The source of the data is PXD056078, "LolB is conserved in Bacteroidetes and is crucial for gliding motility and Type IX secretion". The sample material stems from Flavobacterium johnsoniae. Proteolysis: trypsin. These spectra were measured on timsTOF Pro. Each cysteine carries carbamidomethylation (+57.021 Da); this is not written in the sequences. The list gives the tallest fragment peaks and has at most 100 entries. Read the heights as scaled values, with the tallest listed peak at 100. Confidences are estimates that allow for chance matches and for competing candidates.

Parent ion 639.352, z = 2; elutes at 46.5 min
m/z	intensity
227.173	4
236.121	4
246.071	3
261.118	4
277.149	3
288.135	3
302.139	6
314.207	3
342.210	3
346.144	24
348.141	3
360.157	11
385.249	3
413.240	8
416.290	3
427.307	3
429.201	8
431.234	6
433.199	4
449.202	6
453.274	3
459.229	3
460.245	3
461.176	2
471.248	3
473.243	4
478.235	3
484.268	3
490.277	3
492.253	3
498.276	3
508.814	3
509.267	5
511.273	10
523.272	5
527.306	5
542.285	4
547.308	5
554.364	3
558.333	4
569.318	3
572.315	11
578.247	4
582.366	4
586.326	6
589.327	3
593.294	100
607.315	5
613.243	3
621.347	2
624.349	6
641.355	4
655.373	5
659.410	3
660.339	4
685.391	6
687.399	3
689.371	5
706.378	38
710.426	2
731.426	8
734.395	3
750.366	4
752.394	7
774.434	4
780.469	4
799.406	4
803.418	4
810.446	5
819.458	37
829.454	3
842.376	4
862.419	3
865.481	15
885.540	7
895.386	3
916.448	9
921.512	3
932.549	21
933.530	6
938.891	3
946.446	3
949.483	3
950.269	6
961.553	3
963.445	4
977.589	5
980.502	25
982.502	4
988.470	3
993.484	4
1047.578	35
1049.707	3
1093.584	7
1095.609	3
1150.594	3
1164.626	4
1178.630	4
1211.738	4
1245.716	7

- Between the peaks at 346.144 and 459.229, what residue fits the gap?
  A gap of 113.085 fits leucine or isoleucine (L/I), residue mass 113.084.

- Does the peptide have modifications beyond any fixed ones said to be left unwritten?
  Negative.

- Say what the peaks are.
  346.144 → b3
360.157 → int MDL
431.234 → a4
459.229 → b4
473.243 → int MDLL
478.235 → y4-H2O
572.315 → b5
593.294 → y5
685.391 → b6
706.378 → y6
819.458 → y7
932.549 → y8
1047.578 → y9
1178.630 → y10

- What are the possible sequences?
  VMDLLLPYADK - 90%
Another precursor seems to contribute: LALDLEIATYR, charge 2, m/z 639.35; its peaks: b4 413.240, b6 655.373, y6 752.394, y7 865.481, y8 980.502, y10 1164.626